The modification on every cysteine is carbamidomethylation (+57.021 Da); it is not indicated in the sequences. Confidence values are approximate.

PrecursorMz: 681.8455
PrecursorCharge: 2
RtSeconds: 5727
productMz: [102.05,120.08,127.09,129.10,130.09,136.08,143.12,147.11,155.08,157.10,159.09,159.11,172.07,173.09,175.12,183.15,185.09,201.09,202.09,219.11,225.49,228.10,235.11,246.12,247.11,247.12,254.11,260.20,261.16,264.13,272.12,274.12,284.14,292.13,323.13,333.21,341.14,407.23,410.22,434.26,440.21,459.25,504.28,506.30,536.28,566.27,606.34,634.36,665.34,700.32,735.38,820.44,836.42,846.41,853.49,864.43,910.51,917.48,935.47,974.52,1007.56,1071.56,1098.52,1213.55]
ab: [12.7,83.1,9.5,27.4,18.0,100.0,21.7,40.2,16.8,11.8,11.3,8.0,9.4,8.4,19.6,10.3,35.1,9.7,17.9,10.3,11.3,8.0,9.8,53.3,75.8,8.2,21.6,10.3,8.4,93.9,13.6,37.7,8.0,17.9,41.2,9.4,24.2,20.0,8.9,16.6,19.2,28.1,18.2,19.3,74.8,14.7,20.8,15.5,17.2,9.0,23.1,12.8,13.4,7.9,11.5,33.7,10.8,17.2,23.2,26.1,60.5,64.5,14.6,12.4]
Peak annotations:
ion	m/z
y(1)	147.11
y(2)	260.20
y(3)	407.23
y(4)	506.30
y(5)	634.36
y(6)	820.44
y(7)	917.48
y(7)(2+)	459.25
y(8)	974.52
y(9)	1071.56
y(9)(2+)	536.28
b(2)	292.13
y(1)-H2O	129.10
y(1)-NH3	130.09
y(7)-CH4SO	853.49
y(8)-CH4SO	910.51
y(9)-CH4SO	1007.56
y(9)-CH4SO(2+)	504.28
b(2)-H2O	274.12
a(2)	264.13
internal PGPWQ	566.27
internal PGPWQV	665.34
immonium Y	136.08
immonium W	159.09
First choice: QYPGPWQVM(ox)LK
Chance of being right: 0.99
Modifications: oxidation on M9
Monoisotopic mass: 1361.6802 Da
Intensity explained: 50%
Order not shown by the fragments: Q1-Y2

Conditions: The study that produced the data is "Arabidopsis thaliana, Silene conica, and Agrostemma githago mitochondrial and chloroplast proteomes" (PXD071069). Sample conditions: organism: Arabidopsis thaliana; strain: Col-0; material: purified chloroplasts from rosette leaves; time: about 9 weeks after sowing; medium: potting mix, short day (10 h light); extract: PreOmics iST lysis, S-trap tryptic digest. The digestion used trypsin. For these measurements the instrument was Q Exactive HF and fragmentation was done by HCD.